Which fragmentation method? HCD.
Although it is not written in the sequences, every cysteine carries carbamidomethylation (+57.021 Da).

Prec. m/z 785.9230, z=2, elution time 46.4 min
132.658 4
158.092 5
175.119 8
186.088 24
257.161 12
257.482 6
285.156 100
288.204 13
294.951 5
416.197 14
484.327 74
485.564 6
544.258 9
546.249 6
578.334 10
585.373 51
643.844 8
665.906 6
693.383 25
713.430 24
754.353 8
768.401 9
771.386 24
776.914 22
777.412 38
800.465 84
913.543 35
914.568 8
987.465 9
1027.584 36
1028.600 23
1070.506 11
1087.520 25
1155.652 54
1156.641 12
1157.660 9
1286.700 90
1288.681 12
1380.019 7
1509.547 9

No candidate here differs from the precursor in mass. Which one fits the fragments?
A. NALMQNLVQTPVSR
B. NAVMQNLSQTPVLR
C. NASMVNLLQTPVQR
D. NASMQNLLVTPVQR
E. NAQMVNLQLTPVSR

B. b and y ions that find a matching peak: 3 for A, 19 for B, 3 for C, 3 for D and 8 for E.

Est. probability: 99%
Matched peaks:
158.092 → a2
175.119 → y1
186.088 → b2
257.161 → a3
285.156 → b3
288.204 → y2
416.197 → b4
484.327 → y4
544.258 → b5
578.334 → y10 2+
585.373 → y5
643.844 → y11 2+
693.383 → y12 2+
713.430 → y6
754.353 → b7-NH3
771.386 → b7
776.914 → prec-H2O 2+
777.412 → prec-NH3 2+
800.465 → y7
913.543 → y8
1027.584 → y9
1070.506 → b10-NH3
1087.520 → b10
1155.652 → y10
1286.700 → y11